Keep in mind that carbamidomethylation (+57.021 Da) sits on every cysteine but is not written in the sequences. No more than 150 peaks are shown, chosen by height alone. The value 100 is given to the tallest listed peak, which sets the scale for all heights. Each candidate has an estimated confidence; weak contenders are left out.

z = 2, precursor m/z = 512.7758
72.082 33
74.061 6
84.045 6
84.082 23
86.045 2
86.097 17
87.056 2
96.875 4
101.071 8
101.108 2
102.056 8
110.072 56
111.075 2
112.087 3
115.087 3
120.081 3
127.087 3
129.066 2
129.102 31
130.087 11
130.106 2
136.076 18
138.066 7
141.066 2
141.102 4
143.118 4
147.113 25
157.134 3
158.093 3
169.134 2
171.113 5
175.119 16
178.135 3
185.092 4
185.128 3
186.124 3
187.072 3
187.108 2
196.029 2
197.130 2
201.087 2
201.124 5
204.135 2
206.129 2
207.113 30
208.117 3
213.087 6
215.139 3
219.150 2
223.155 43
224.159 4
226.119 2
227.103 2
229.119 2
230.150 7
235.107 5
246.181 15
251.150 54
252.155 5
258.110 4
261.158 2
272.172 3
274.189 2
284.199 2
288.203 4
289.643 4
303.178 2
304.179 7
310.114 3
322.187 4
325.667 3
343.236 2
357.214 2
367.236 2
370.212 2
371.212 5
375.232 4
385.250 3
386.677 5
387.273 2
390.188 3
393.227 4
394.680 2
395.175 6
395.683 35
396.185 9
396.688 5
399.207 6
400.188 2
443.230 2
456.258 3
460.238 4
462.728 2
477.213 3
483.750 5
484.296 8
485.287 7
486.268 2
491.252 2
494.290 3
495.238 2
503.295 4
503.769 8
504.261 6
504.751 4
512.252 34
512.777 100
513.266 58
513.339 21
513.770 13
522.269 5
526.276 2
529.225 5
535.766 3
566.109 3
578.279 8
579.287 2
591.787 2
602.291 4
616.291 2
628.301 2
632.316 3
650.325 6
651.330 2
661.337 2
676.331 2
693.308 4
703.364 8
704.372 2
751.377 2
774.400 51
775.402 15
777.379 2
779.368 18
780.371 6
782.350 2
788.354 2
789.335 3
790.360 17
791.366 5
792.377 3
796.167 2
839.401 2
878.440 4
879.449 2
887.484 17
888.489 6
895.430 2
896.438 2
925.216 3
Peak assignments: 147.113: y(1) +K, 246.181: y(2) +V, 703.364: y(6), 774.400: y(7) +A, 887.484: y(8) +L, 251.150: b(2) +HL, 322.187: b(3) +A, 393.227: b(4) +A, 522.269: b(5) +E, 650.325: b(6) +Q, 325.667: b(6)^2, 779.368: b(7) +E, 390.188: b(7)^2, 878.440: b(8) +V, 129.102: y(1)-H2O, 130.087: y(1)-NH3, 357.214: y(3)-H2O, 304.179: b(3)-H2O, 223.155: a(2), 751.377: a(7), 503.769: prec-H2O^2, 504.261: prec-NH3^2, 512.777: prec^2, 157.134: internal-LA-CO, 185.128: internal-LA, 201.087: internal-AE, 201.124: internal-EV-CO, 229.119: internal-EV, 258.110: internal-EQ, 72.082: immonium V, 84.045: immonium E-H2O, 84.082: immonium K-NH3, 86.097: immonium L/I, 101.071: immonium Q, 101.108: immonium K, 102.056: immonium E, 110.072: immonium H, 111.075: immonium H M+1, 130.106: y(1)-H2O M+1, 224.159: a(2) M+1, 252.155: b(2) M+1, 651.330: b(6) M+1, 704.372: y(6) M+1, 775.402: y(7) M+1, 780.371: b(7) M+1, 879.449: b(8) M+1, 888.489: y(8) M+1
Peptide call: HLAAEQEVK, very high
Modified residues: none
Elemental formula: C44H73N13O15
Mass error: +2.1 ppm
Share of listed intensity explained: 54%
Bond coverage: 8 of 8
Neutral mass: 1023.537 Da

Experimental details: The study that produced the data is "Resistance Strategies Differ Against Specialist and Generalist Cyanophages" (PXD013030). Proteolytic enzyme: trypsin. Fragmentation was carried out by HCD, with Q Exactive as the instrument.